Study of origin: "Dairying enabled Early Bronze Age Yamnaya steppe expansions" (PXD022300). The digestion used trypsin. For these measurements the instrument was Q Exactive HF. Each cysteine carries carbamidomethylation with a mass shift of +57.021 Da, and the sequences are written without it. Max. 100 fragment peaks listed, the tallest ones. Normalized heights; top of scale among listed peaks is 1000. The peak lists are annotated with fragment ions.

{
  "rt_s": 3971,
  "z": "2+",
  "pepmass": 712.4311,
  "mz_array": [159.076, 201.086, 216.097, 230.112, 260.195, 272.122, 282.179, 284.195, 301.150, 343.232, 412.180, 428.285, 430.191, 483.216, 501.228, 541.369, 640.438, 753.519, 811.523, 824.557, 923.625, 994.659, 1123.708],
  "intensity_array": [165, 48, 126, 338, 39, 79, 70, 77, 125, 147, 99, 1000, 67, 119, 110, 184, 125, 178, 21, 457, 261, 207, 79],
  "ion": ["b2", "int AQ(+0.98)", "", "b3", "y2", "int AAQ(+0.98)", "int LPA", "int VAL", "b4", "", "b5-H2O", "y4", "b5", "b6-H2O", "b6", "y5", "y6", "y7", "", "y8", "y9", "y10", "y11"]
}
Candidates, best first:
1. TGAAQ(+0.98)AVALVLPALK	0.99
Calculated monoisotopic mass: 1422.8446 Da
Explained intensity: 93%
Bond coverage: 11 of 14
Measured neutral mass: 1422.848 Da
Order taken from the database: T1-G2, P12-A13, L14-K15